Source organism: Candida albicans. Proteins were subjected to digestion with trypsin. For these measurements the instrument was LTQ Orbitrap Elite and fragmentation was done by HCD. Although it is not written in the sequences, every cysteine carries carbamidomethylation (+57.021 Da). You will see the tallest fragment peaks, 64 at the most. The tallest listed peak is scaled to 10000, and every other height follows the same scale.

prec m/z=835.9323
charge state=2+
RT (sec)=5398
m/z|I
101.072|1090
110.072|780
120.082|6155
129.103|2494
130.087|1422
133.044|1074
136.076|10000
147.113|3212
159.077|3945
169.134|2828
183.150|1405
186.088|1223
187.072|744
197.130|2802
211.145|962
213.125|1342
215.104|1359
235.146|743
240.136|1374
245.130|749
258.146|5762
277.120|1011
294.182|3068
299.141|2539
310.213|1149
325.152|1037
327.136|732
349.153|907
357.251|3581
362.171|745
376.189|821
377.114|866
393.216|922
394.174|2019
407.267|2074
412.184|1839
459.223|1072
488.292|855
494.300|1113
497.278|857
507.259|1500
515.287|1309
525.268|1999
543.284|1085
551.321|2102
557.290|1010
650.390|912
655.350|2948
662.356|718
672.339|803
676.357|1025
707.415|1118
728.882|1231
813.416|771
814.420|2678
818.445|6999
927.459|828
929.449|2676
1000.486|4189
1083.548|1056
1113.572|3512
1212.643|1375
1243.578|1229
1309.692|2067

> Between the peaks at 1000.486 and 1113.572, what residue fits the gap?
The interval measures 113.086 and matches leucine or isoleucine (L/I), residue mass 113.084.

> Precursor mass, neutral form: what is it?
With 1.00728 as the proton mass, (m/z − 1.00728) × 2 = 1669.850 Da.

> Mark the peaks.
814.420: y7
929.449: y8
1000.486: y9
1113.572: y10
557.290: y10 2+
1212.643: y11
1309.692: y12
655.350: y12 2+
728.882: y13 2+
215.104: b2
362.171: b3
459.223: b4
310.213: internal PVL
110.072: immonium H
120.082: immonium F

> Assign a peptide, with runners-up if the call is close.
- VDFPVLADTNHSLSR (99%)
Likely co-fragmented peptide: TGVYYGQCSELCGVNHGMMPIK, 3+, precursor 834.38. Ions: y1 147.113, b2 159.077, b3 258.146, y3 357.251, y4 488.292, y6 676.357, y7 813.416, y8 927.459, y10 1083.548, y11 1243.578